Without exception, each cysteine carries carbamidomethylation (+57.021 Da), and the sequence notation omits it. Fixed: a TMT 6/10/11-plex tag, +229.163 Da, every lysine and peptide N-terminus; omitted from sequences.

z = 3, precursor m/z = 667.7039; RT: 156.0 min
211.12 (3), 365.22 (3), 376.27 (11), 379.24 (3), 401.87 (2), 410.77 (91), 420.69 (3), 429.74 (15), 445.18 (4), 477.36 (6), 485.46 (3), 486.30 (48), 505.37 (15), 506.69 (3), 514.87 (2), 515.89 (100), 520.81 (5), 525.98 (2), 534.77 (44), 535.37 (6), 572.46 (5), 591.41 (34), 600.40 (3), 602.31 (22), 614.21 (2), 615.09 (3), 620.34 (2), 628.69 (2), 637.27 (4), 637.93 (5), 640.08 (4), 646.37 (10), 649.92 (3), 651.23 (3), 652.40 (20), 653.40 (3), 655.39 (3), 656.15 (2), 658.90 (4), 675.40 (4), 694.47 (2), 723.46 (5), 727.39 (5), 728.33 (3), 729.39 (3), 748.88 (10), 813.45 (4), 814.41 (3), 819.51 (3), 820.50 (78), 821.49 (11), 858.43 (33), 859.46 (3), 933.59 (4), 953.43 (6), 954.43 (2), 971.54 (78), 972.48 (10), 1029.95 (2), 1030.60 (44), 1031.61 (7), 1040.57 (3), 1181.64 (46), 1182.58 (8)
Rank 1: GSPEEELPLPAFEK
Probability: 99%
Molecular formula: C86[13C]8H147N17[15N]2O28
Matched intensity: 84%
Bonds covered: 10 of 13
From protein: Tight junction-associated protein 1 (TJAP1, Q5JTD0)
Protein positions: 299-312
Protein's organism: Homo sapiens
Interpreted peaks: 376.27: y1 | 410.77: y5++ | 429.74: b6++ | 477.36: b7-H2O++ | 486.30: b7++ | 505.37: y2 | 515.89: y7++ | 534.77: b8++ | 591.41: b9++ | 600.40: b4 | 652.40: y3 | 653.40: y3 isotope | 675.40: b11++ | 723.46: y4 | 729.39: b5 | 748.88: b12++ | 813.45: b13++ | 820.50: y5 | 821.49: y5 isotope | 858.43: b6 | 859.46: b6 isotope | 933.59: y6 | 971.54: b7 | 972.48: b7 isotope | 1030.60: y7 | 1031.61: y7 isotope | 1181.64: b9 | 1182.58: b9 isotope

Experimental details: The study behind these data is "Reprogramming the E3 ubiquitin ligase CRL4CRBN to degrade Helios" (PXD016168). The sample was obtained from Homo sapiens. Conditions of this sample: run type: fraction series; strain: Jurkat; material: cells; health: T-cell acute lymphoblastic leukemia cell line; time: 4 hours; tmt channels: vehicle (DMSO) x3, ALV1 1 µM, ALV2 1 µM; fraction: 9. Digest: trypsin. Instrument: Orbitrap Fusion Lumos (fragmentation by CID). Low-resolution MS/MS; allow 0.5 m/z on fragment masses.